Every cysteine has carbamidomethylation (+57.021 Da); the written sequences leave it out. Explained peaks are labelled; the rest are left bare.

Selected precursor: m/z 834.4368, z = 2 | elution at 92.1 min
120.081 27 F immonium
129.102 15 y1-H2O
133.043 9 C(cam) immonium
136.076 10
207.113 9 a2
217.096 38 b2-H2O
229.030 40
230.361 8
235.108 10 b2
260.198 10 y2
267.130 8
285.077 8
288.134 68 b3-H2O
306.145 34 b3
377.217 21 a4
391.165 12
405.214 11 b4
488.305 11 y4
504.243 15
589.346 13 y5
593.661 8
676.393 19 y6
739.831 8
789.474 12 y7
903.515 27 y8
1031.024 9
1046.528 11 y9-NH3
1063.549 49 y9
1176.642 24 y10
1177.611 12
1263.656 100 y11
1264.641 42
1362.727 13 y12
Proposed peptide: FSAVSLCNISTEVLK (confidence 0.99)
Calculated monoisotopic mass: 1666.8600 Da
Mass error: -0.6 ppm
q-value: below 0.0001
Protein: Rab effector MyRIP (MYRIP, Q8NFW9)
Position in protein: 637-651

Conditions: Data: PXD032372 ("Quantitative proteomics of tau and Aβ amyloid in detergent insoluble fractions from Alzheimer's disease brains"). The sample was sourced from Homo sapiens. Proteins were proteolysed with trypsin. Instrument = Orbitrap Eclipse; fragmentation = HCD.